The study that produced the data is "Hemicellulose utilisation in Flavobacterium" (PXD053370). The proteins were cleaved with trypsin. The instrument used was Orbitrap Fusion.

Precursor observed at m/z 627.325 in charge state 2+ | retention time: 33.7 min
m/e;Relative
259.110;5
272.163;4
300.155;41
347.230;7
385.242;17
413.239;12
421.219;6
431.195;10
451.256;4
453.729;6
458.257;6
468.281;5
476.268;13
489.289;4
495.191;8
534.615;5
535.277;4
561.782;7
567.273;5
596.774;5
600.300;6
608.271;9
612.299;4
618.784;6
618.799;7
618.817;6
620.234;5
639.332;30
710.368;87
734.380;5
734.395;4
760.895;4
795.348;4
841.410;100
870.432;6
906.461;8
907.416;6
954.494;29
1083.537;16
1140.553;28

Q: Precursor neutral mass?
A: The value is 1252.635 Da, the product of (m/z − 1.00728) and 2.

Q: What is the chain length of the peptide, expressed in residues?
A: It has 11 residues.

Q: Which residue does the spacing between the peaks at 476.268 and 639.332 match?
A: The spacing of 163.064 matches tyrosine (Y), whose residue mass is 163.063.

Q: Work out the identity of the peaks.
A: 272.163 -> a3, 300.155 -> b3, 347.230 -> y3, 385.242 -> a4, 413.239 -> b4, 431.195 -> int. GEIM, 458.257 -> y4-18, 476.268 -> y4, 495.191 -> int. MAYE, 561.782 -> y10-18(2+), 618.817 -> precursor-17(2+), 639.332 -> y5, 710.368 -> y6, 841.410 -> y7, 907.416 -> b8, 954.494 -> y8, 1083.537 -> y9, 1140.553 -> y10

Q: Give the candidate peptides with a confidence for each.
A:
- IGEIMAYELSK [confident]

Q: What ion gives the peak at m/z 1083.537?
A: Peak at m/z 1083.537, assigned y9: the last 9 residues (EIMAYELSK), charge 1+.

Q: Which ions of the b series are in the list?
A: b3, b4 and b8.